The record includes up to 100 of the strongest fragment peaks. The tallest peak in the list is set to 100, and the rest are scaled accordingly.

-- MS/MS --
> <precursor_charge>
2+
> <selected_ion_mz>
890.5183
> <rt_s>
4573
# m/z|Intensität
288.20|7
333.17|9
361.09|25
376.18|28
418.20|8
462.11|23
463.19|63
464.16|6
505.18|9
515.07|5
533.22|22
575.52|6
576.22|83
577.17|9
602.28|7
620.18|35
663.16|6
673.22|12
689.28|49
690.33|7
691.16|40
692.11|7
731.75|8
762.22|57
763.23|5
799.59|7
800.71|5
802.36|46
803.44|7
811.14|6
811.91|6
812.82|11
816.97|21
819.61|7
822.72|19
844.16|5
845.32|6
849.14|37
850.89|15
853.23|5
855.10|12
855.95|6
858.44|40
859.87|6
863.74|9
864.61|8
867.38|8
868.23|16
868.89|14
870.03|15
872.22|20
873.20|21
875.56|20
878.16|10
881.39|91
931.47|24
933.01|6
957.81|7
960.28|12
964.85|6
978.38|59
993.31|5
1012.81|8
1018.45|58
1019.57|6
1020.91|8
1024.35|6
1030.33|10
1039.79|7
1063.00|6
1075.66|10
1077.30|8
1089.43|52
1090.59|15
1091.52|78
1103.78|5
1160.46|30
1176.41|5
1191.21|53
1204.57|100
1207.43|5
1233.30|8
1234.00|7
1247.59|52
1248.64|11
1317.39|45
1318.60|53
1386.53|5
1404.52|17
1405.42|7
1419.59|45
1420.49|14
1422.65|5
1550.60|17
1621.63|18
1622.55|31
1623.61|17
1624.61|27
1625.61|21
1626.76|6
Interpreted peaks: y1 (376.18), y2 (463.19), y3 (576.22), y4 (689.28), y5 (802.36), y6 (931.47), y7 (1018.45), y8 (1089.43), y9 (1160.46), y10 (1247.59), y11 (1318.60), y12 (1419.59), b1 (361.09), b2 (462.11), b3 (533.22), b4 (620.18), b5 (691.16), b6 (762.22), b7 (849.14), b8 (978.38), b9 (1091.52), b10 (1204.57), b11 (1317.39), b12 (1404.52), b3-H2O (515.07), b4-H2O (602.28), b5-H2O (673.22), b8-H2O (960.28), b12-H2O (1386.53), a1 (333.17), a3 (505.18), a5 (663.16), a10 (1176.41), precursor-H2O(2+) (881.39), y2+i (464.16), y3+i (577.17), y4+i (690.33), b5+i (692.11), b6+i (763.23), y5+i (803.44), y7+i (1019.57), y8+i (1090.59), y10+i (1248.64), b12+i (1405.42), y12+i (1420.49)
Sequence: [TMT6plex]-MTASAASELILSK[TMT6plex] (confidence 99%)
Matched intensity: 68%
Bond coverage: 12 of 12
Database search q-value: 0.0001
Observed mass: 1779.022 Da

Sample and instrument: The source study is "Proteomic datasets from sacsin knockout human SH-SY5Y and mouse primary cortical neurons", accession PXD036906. Organism: Mus musculus. Enzyme: trypsin. Tandem mass spectra were obtained by CID. The fragment scans are low resolution (about ±0.5 m/z).